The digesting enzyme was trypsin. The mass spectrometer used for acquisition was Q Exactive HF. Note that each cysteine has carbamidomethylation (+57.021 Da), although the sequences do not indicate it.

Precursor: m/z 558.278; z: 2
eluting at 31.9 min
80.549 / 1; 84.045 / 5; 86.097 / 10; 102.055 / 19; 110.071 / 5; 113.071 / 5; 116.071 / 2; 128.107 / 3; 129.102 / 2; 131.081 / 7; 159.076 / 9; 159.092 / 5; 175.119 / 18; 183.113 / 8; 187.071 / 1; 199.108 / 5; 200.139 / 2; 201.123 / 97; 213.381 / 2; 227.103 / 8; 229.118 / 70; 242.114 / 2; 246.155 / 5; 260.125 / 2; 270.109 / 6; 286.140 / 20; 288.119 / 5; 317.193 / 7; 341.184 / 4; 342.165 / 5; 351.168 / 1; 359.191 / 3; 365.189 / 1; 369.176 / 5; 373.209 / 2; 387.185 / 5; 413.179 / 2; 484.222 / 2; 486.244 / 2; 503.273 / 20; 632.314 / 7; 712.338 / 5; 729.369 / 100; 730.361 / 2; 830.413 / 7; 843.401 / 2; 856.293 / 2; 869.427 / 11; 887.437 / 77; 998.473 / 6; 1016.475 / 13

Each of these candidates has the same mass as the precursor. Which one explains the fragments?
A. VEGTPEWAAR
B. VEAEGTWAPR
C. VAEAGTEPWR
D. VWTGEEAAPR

Option A, VEGTPEWAAR.

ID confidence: confident
Matched peaks:
84.045: imm E-H2O
102.055: imm E
131.081: internal-GT-CO
159.076: internal-GT
159.092: imm W
175.119: y1
187.071: internal-EG
199.108: internal-TP
201.123: a2
227.103: internal-PE
229.118: b2
246.155: y2
270.109: internal-EGT-H2O
286.140: b3
288.119: internal-EGT
317.193: y3
359.191: a4
365.189: y6^2+
369.176: b4-H2O
387.185: b4
413.179: internal-PEW
484.222: internal-PEWA
486.244: y4-NH3
503.273: y4
632.314: y5
712.338: y6-NH3
729.369: y6
830.413: y7
869.427: y8-H2O
887.437: y8
998.473: y9-H2O
1016.475: y9